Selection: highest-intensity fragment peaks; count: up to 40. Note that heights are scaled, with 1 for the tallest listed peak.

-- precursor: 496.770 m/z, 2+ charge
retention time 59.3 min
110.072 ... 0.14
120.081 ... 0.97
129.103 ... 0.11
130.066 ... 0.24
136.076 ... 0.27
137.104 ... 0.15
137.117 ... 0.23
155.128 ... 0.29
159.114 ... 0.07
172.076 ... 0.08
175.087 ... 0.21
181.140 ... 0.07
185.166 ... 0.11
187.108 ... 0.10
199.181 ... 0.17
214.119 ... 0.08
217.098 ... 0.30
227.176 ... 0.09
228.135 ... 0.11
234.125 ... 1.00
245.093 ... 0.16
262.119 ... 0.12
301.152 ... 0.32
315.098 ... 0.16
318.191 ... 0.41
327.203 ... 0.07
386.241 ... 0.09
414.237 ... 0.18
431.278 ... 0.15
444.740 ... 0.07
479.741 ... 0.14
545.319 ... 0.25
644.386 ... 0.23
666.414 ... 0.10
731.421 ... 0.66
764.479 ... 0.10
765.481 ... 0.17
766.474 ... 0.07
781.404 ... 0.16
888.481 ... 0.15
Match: NFSVNLYK[Label:13C(6)15N(2)] - near certain
Modifications: a heavy SILAC label on K8
Calculated monoisotopic mass: 991.5218 Da
Explained intensity: 66%
Bond coverage: 6 of 7
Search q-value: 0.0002
Protein match: Sorting and assembly machinery component 50 homolog (SAMM50, Q9Y512)
Neutral mass: 991.525 Da
Order not shown by the fragments: N1-F2
Marked peaks: 120.081: imm(F); 136.076: imm(Y); 137.117: y1-18; 155.128: y1; 159.114: internal-SV-28; 187.108: internal-SV; 214.119: internal-VN; 228.135: internal-NL; 234.125: a2; 245.093: b2-17; 262.119: b2; 301.152: internal-SVN; 318.191: y2; 327.203: internal-VNL; 414.237: internal-SVNL; 431.278: y3; 545.319: y4; 644.386: y5; 731.421: y6

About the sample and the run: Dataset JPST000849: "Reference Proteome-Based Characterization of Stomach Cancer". Species of origin: Homo sapiens. Quantitative proteomic characterization of stomach (gastric) cancer cell lines using a SILAC-labelled reference proteome as an internal standard. Several gastric cancer cell lines (SNU-1, SNU-5, SNU-16, MKN-45, MKN-74) were analysed with replicates and peptide fractionation. Conditions of this sample: strain: SNU-16; material: cells; health: stomach cancer; fraction: fraction 6. Protease used: trypsin. Which instrument and fragmentation? Q Exactive and HCD.